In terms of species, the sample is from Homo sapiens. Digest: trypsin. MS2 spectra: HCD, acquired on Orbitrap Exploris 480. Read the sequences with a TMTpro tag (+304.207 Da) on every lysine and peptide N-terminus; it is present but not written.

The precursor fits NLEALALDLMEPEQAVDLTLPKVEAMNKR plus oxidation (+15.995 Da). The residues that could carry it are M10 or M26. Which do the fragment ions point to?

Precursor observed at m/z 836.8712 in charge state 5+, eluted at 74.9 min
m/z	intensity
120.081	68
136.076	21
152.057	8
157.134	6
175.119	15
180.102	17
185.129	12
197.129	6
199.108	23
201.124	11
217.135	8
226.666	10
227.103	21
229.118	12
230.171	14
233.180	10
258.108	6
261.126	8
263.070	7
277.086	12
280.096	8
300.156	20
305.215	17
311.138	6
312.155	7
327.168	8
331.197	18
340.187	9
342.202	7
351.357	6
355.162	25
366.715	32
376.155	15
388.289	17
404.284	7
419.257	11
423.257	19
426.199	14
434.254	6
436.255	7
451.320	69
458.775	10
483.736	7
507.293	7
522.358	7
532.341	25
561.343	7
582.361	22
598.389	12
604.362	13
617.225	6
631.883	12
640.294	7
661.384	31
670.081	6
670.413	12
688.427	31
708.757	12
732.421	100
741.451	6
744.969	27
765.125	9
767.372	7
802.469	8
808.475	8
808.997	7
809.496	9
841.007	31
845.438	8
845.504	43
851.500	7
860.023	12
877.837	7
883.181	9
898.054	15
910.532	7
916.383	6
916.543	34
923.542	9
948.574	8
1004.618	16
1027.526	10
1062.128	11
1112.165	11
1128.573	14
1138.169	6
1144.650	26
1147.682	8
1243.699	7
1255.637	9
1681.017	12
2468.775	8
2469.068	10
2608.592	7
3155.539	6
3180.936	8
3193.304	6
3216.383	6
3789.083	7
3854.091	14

M10, not M26, is consistent with y9^2 at 841.007, y12^2 at 1004.618 and y9 at 1681.017. M10 carries the modification: NLEALALDLM[+15.9949]EPEQAVDLTLPKVEAMNKR.

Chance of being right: 99%
Peak identities: 732.421: b4 | 845.504: b5 | 916.543: b6 | 841.007: y9^2 | 661.384: b3 | 1144.650: b8 | 355.162: int. PEQ | 532.341: b2 | 300.156: int. ALD | 305.215: tag ion | 1004.618: y12^2 | 175.119: y1 | 376.155: int. DLM[+15.9949] | 426.199: int. PEQA | 670.413: y12^3 13C | 1681.017: y9 | 419.257: b1 | 1062.128: y13^2 | 923.542: y5 | 765.125: y15^3 | 883.181: y18^3 | 640.294: int. PEQAVD | 342.202: int. LDL | 1138.169: y15-H2O^2 | 741.451: y14^3 | 670.081: y12^3